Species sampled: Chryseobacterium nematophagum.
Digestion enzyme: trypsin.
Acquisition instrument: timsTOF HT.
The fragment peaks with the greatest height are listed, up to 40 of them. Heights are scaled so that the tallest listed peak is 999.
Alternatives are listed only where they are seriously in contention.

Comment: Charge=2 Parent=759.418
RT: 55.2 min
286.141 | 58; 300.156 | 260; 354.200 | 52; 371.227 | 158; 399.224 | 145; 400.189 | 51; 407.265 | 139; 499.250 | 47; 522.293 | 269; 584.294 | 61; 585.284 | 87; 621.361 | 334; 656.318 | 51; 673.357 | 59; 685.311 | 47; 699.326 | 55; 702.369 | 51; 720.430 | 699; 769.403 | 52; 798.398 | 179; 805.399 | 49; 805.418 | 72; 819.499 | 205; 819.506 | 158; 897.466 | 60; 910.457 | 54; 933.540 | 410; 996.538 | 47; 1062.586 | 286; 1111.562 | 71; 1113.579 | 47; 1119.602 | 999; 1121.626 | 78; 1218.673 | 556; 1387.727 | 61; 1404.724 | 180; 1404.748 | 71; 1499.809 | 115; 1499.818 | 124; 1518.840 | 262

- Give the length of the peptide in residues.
  Number of residues: 14.

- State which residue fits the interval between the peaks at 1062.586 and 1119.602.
  The two peaks differ by 57.016; this matches glycine (G), residue mass 57.021.

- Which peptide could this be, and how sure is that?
  IGEVGENVVVDFLK
Est. probability: 99%
Also possible: none found

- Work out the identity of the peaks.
  internal GEV	286.14
b3	300.16
a4	371.23
b4	399.22
y3	407.27
y4	522.29
b6	585.28
y5	621.36
b7	699.33
y6	720.43
b8	798.40
y7	819.50
b9	897.47
y8	933.54
b10	996.54
y9	1062.59
b11	1111.56
y10	1119.60
y11	1218.67
y13	1404.75

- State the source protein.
  GAPS4 PD-(D/E)XK nuclease domain-containing protein (D1632_08770, A0A3M7LAX9), residues 8 to 21.

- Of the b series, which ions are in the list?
  b3, b4, b6, b7, b8, b9, b10 and b11.